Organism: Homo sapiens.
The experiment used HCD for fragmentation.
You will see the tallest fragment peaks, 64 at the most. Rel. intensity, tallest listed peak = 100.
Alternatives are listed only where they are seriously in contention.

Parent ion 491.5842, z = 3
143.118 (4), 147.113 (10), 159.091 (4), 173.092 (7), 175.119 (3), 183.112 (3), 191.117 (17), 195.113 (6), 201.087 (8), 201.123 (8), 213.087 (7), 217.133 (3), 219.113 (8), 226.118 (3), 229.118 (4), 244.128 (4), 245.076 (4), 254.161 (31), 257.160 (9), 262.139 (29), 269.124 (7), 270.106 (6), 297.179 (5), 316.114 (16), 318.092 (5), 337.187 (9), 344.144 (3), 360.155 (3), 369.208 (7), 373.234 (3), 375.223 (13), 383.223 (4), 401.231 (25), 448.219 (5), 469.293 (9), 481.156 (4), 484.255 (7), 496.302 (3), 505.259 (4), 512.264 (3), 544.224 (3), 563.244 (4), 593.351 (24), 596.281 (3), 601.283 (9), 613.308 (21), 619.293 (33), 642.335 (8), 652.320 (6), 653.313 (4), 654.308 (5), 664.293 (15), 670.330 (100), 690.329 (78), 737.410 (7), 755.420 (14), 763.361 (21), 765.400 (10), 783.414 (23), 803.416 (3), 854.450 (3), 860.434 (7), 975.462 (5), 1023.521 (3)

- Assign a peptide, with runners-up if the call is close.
  RPFPDGLAEDIDK - 0.99

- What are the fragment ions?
  147.113 -> y1, 173.092 -> int. AE-CO, 201.087 -> int. AE, 201.123 -> int. DI-CO, 213.087 -> int. PD, 229.118 -> int. DI, 244.128 -> y2-H2O, 245.076 -> int. ED, 254.161 -> b2, 262.139 -> y2, 270.106 -> int. PDG, 316.114 -> int. AED, 344.144 -> int. DID, 360.155 -> int. FPD, 373.234 -> a3, 375.223 -> y3, 383.223 -> b3-H2O, 401.231 -> b3, 596.281 -> b5-NH3, 601.283 -> y5-H2O, 613.308 -> b5, 619.293 -> y5, 642.335 -> a6, 652.320 -> b6-H2O, 670.330 -> b6, 690.329 -> y6, 755.420 -> a7, 765.400 -> b7-H2O, 783.414 -> b7, 803.416 -> y7, 854.450 -> b8, 860.434 -> y8, 975.462 -> y9

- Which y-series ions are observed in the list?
  y1, y2, y3, y5, y6, y7, y8 and y9.

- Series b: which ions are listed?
  b2, b3, b5, b6, b7 and b8.